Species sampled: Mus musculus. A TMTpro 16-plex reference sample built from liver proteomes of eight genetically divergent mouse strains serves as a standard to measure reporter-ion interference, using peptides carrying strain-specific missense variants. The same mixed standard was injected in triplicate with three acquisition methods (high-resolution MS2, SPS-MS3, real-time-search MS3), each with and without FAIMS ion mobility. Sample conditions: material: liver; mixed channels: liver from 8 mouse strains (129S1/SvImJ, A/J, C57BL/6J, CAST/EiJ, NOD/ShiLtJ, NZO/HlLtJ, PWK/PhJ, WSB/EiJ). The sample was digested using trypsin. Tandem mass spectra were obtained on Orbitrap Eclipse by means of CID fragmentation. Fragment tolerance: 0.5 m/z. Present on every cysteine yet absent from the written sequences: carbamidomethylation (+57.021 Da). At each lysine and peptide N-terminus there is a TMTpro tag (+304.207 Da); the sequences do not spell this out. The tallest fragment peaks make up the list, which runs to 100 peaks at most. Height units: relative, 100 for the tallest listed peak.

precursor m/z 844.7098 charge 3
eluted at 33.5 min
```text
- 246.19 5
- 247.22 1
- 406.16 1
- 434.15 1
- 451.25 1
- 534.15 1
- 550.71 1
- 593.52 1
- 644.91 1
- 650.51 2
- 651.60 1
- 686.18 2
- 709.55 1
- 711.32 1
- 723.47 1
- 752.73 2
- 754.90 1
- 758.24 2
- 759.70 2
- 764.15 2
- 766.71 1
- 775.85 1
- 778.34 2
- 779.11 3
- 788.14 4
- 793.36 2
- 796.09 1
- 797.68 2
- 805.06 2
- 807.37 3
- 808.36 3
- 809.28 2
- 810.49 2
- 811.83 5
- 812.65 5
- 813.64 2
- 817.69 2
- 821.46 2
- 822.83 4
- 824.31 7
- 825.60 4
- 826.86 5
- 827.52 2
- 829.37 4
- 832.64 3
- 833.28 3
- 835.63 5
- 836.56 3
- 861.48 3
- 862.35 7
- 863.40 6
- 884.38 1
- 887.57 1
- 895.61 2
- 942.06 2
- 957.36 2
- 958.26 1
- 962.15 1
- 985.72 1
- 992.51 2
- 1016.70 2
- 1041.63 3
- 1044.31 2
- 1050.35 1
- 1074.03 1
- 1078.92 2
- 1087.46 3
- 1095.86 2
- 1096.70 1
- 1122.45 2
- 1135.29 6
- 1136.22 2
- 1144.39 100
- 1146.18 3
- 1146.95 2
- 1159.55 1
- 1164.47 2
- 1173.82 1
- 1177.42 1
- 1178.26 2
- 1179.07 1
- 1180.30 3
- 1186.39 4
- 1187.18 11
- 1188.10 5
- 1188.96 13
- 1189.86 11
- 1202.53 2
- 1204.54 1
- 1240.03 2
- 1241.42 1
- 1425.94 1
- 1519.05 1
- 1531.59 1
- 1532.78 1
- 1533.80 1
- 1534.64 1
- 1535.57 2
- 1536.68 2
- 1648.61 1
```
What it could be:
#1 EQAGGDATENFEDVGHSTDAR with a sodium ion in place of a proton (+21.982 Da); the site is not settled: low
Labelled peaks:
mz,ion
246.19,y(2)+ +AR
686.18,y(6)+
862.35,b(6)+
895.61,b(14)++
992.51,b(16)++ +GH
1144.39,b(19)++ +STD
824.31,y(8)-H2O+
826.86,y(15)-H2O++